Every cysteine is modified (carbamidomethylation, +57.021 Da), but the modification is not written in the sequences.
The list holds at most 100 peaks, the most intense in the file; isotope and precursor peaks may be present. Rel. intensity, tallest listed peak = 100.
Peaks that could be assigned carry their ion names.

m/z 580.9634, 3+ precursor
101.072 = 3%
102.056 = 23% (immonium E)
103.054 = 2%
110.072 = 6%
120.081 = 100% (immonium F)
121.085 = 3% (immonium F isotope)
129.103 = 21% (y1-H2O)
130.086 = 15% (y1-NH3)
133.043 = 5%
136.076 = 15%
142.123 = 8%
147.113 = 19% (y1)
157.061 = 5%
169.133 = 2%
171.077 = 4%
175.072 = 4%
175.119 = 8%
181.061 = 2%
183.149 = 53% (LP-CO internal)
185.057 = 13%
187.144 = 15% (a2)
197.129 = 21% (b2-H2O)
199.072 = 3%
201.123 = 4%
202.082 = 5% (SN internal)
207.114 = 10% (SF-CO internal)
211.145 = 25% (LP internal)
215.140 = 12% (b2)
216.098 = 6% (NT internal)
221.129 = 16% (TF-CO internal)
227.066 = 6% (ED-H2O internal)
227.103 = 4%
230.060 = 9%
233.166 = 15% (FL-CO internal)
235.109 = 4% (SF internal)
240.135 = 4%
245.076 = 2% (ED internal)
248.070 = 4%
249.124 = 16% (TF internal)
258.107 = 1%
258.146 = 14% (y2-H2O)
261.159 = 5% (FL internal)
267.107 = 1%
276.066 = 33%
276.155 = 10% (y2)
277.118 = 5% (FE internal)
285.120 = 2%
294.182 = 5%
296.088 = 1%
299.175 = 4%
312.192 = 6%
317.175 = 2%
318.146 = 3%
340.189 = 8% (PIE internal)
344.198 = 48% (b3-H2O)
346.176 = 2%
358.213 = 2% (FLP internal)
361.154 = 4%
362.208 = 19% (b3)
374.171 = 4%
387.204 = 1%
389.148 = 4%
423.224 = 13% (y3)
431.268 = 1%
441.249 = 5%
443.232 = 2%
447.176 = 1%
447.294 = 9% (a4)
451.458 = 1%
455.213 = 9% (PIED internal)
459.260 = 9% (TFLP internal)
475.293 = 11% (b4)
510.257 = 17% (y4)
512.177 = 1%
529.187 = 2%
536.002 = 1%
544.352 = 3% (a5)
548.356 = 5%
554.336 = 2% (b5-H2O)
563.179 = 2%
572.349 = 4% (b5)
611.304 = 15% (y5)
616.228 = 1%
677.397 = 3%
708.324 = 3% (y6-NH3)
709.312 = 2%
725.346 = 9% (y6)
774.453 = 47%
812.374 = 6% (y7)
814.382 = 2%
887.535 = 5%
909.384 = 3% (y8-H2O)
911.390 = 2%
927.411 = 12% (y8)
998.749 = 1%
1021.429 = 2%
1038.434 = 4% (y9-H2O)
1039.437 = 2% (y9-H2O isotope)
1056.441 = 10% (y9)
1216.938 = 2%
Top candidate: ITFLPIEDSNTSFEK
Confidence: 99%
Mods: none
Chemical formula: C79H121N17O27
Calculated monoisotopic mass: 1739.8618 Da
Precursor mass error: +3.8 ppm
Share of listed intensity explained: 71%
Bonds covered: 13 of 14
Measured neutral mass: 1739.868 Da
Order taken from the database: I1-T2
Looks chimeric with: CDIPEFLLR [z=2] - 175.119 is y1, 276.066 is b2, 389.148 is b3, 548.356 is y4, 677.397 is y5, 774.453 is y6, 887.535 is y7

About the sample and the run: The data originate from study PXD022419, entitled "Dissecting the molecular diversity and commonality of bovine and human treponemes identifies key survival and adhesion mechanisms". enzyme=trypsin. Measured on Q Exactive.